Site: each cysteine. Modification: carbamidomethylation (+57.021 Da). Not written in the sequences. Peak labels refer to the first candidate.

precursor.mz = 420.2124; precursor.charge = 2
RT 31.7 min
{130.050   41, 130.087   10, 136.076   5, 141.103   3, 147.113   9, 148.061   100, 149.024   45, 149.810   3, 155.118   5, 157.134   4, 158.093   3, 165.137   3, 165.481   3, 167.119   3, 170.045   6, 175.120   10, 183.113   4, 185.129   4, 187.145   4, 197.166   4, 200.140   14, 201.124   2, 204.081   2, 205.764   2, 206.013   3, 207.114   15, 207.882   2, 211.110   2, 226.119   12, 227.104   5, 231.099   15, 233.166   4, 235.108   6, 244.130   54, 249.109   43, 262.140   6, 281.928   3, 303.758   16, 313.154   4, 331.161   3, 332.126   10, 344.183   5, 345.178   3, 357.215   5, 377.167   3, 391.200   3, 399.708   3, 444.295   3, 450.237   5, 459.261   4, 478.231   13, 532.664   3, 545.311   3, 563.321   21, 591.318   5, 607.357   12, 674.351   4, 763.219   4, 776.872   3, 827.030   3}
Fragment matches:
148.06 → y1 +E
249.11 → y2 +T
244.13 → b2 +KD
331.16 → b3 +S
478.23 → b4 +F
591.32 → b5 +I
130.05 → y1-H2O
231.10 → y2-H2O
344.18 → y3-H2O
226.12 → b2-H2O
227.10 → b2-NH3
313.15 → b3-H2O
674.35 → b6-H2O
450.24 → a4
563.32 → a5
207.11 → int SF-CO
235.11 → int SF
Assignment: KDSFITE 0.98
Modifications: none
Monoisotopic mass: 838.4072 Da
Share of listed intensity explained: 59%
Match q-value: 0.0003
Residues whose order the peaks leave open: K1-D2

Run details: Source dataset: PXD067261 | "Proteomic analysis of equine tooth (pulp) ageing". This sample is of Equus caballus origin. Label-free proteomics of horse cheek tooth dental pulp to characterise protein changes with ageing and dental disease. Teeth came from mature adult, old healthy and diseased (apical infection) horses, with old healthy teeth as age-matched controls for disease. Sample details: material: dental pulp of cheek tooth; extract: guanidine hydrochloride extract. For digestion, trypsin was used. Source instrument: Q Exactive HF.